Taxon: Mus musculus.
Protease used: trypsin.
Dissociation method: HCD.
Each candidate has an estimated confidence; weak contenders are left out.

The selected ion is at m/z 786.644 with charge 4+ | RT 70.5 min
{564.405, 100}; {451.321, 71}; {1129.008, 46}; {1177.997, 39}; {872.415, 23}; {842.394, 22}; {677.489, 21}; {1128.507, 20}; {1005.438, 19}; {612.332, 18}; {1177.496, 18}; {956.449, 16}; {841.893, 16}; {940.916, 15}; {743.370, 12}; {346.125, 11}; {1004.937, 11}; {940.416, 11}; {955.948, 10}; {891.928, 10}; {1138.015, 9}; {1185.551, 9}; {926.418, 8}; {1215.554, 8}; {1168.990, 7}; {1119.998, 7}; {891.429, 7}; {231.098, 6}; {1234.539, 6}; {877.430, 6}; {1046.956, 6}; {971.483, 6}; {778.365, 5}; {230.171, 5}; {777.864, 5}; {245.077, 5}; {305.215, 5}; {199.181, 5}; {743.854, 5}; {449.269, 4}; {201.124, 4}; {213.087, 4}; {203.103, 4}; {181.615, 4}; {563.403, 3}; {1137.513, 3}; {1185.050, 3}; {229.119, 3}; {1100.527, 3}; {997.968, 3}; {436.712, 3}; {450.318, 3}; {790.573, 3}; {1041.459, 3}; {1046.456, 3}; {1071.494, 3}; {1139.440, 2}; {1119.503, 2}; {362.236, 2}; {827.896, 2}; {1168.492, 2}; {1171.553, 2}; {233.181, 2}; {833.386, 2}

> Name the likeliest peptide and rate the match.
* (tmtpro)-GSYMEVEDNRS(ph)QVETEDLILK(tmtpro) (firm, 99%)

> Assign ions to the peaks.
| m/z | ion |
|---|---|
| 451.321 | y1 |
| 564.405 | y2 |
| 677.489 | y3 |
| 790.573 | y4 |
| 362.236 | b1 |
| 449.269 | b2 |
| 612.332 | b3 |
| 743.370 | b4 |
| 872.415 | b5 |
| 971.483 | b6 |
| 1100.527 | b7 |
| 1215.554 | b8 |
| 940.416 | b13 2+ |
| 1004.937 | b14 2+ |
| 1177.496 | b17 2+ |
| 777.864 | b11-H3PO4 2+ |
| 841.893 | b12-H3PO4 2+ |
| 891.429 | b13-H3PO4 2+ |
| 955.948 | b14-H3PO4 2+ |
| 1046.456 | b15-H2O 2+ |
| 1046.956 | b15-NH3 2+ |
| 1128.507 | b17-H3PO4 2+ |
| 1168.492 | b17-H2O 2+ |
| 1168.990 | b17-NH3 2+ |
| 1185.050 | b18-H3PO4 2+ |
| 201.124 | EV-CO internal |
| 203.103 | ET-CO internal |
| 213.087 | ET-H2O internal |
| 229.119 | EV internal |
| 231.098 | ET internal |
| 245.077 | ED internal |
| 346.125 | TED internal |
| 305.215 | whole tag |
| 778.365 | b11-H3PO4 2+ M+1 |
| 842.394 | b12-H3PO4 2+ M+1 |
| 891.928 | b13-H3PO4 2+ M+1 |
| 940.916 | b13 2+ M+1 |
| 956.449 | b14-H3PO4 2+ M+1 |
| 1005.438 | b14 2+ M+1 |
| 1129.008 | b17-H3PO4 2+ M+1 |
| 1177.997 | b17 2+ M+1 |
| 1185.551 | b18-H3PO4 2+ M+1 |

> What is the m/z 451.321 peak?
m/z 451.321: y1, the last residue (K), charge 1+.

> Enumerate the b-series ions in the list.
b1, b2, b3, b4, b5, b6, b7, b8, b13, b14 and b17.